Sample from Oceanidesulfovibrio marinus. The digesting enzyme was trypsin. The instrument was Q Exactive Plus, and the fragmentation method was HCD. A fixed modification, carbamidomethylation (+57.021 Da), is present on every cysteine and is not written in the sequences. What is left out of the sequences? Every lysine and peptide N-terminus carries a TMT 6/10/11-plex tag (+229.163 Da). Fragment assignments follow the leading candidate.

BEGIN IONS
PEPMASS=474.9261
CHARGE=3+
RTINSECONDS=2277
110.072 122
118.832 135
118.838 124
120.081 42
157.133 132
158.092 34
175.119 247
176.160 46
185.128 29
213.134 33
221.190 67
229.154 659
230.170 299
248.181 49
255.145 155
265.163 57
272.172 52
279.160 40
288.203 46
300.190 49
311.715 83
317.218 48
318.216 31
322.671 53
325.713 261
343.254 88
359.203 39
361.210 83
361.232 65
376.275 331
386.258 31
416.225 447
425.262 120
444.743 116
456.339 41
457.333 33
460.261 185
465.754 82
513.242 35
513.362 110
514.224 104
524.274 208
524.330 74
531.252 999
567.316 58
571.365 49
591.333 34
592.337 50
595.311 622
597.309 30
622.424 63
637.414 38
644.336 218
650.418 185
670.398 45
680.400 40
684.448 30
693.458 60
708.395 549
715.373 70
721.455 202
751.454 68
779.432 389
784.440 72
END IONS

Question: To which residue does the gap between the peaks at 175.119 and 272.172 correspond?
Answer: A residue mass of 97.053, that of proline (P), matches the observed gap of 97.053.

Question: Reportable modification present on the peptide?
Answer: Yes, specifically deamidation on N7.

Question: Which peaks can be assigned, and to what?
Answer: AL-CO internal (157.133), y1-NH3 (158.092), y1 (175.119), AL internal (185.128), intact tag (230.170), y2-NH3 (255.145), y2 (272.172), y6^2 (322.671), y3 (359.203), b1 (361.210), y4 (416.225), y5-H2O (513.242), y5-NH3 (514.224), b2 (524.274), y5 (531.252), a3 (567.316), b3 (595.311), y6 (644.336), a4 (680.400), b4 (708.395), y7 (715.373), b5 (779.432)

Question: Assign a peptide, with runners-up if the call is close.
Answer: MYALAIN(+0.98)GSPR, 0.99

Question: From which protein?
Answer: Flavodoxin family protein (DQK91_06290, A0A6P1ZI48), residues 1 to 11.

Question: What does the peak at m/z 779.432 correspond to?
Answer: Assignment for m/z 779.432: b5, i.e. the first 5 residues (MYALA), charge 1+.

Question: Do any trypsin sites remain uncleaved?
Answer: None were missed.

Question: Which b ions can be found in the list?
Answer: b1, b2, b3, b4 and b5.